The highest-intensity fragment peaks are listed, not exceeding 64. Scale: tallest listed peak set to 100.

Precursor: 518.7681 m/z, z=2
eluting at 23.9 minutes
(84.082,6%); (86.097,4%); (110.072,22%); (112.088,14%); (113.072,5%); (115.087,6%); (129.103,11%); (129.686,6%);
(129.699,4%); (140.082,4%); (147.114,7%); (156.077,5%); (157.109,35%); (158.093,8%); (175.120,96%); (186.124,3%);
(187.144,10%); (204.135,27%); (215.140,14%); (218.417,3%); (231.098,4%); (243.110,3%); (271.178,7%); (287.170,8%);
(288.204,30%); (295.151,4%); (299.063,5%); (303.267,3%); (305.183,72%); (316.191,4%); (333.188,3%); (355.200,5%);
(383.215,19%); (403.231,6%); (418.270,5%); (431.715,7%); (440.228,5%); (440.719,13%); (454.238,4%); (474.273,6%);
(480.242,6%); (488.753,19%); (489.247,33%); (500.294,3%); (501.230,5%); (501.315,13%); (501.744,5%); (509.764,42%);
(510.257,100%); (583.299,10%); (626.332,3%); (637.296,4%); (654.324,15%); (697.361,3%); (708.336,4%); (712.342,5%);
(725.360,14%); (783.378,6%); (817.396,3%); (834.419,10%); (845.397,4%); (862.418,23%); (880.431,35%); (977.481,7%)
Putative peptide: RPAEAEAHR
Assignment confidence: 0.99
Lower-ranked matches: none close
Chemical formula: C42H69N17O14
Backbone bonds with an ion: 7 of 8
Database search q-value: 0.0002
Protein: Flotillin-2 (FLOT2, Q14254)
Residues: 288-296
Protein's organism: Homo sapiens
Observed mass: 1035.522 Da
Fragment annotation: immonium H 110.072 | immonium R-NH3 112.088 | y1-H2O 157.109 | y1-NH3 158.093 | y1 175.120 | y2-NH3 295.151 | y3 383.215 | b8^2+ 431.715 | y8^2+ 440.719 | b4 454.238 | parent-H2O^2+ 509.764 | parent-NH3^2+ 510.257 | y5 583.299 | a6 626.332 | b6-NH3 637.296 | b6 654.324 | a7 697.361 | b7-NH3 708.336 | y6 712.342 | b7 725.360 | y7 783.378 | a8 834.419 | b8-NH3 845.397 | b8 862.418 | y8 880.431

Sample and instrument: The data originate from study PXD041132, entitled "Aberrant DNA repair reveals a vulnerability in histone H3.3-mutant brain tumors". The sample was prepared from Homo sapiens. Recorded for this sample: strain: U2OS; material: cells (histone gel bands from total extract). Cleaved with trypsin. These are HCD spectra acquired on Q Exactive HF.